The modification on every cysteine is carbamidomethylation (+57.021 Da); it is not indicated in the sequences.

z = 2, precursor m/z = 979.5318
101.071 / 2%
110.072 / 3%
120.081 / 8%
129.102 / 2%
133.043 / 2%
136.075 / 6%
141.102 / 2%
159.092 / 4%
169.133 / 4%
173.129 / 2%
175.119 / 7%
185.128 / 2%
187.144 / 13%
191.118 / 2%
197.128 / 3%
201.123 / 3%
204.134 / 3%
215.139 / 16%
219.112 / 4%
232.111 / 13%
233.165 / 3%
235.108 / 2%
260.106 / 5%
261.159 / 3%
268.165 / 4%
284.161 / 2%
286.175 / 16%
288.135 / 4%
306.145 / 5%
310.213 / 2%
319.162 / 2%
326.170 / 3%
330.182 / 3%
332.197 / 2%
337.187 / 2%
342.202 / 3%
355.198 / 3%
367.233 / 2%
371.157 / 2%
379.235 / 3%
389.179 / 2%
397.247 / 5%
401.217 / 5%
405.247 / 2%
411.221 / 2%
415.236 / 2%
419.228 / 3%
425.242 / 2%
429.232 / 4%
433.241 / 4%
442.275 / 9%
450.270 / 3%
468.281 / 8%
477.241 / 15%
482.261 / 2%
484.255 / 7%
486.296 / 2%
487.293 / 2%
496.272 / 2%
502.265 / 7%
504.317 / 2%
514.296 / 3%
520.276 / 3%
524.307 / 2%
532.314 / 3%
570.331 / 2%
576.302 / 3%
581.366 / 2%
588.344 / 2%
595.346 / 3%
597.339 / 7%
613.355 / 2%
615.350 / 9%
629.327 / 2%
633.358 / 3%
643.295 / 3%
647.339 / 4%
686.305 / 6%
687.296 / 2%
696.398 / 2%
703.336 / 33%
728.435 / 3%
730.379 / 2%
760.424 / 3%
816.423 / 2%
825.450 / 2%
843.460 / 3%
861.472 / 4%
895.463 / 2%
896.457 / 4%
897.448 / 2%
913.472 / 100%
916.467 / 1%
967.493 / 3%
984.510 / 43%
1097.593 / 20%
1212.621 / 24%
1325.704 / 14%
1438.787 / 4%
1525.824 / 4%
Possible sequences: {"TIAFSLLDLAPIPEGSSAR": "very strong"}
Formula: C88H144N22O28
Theoretical neutral mass: 1957.0520 Da
Precursor mass error: -1.5 ppm
Explained intensity: 70%
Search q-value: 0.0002
Ions assigned: 913.47 y9, 984.51 y10, 703.34 y7, 1212.62 y12, 1097.59 y11, 215.14 b2, 286.18 b3, 477.24 y5, 1325.70 y13, 187.14 a2, 615.35 b6-H2O, 120.08 imm(F), 502.27 b5-H2O, 175.12 y1, 686.31 y7-NH3, 306.15 int(AFS), 1438.79 y14, 1525.82 y15, 219.11 int(AF), 861.47 b8, 288.14 int(AFS-H2O), 268.17 b3-H2O, 433.24 b4, 429.23 int(SLLD), 520.28 b5, 843.46 b8-H2O, 201.12 int(SL), 197.13 b2-H2O, 419.23 int(IAFS), 728.44 b7-H2O, 633.36 b6, 379.24 int(APIP), 342.20 int(LLD), 405.25 a4, 371.16 int(PEGS), 332.20 int(IAF), 191.12 int(AF-CO), 895.46 y9-H2O, 816.42 y8, 185.13 int(IA), 415.24 b4-H2O, 173.13 int(SL-CO), 235.11 int(FS)

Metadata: Digestion enzyme: trypsin. Precursors were fragmented using HCD; instrument: Q Exactive HF.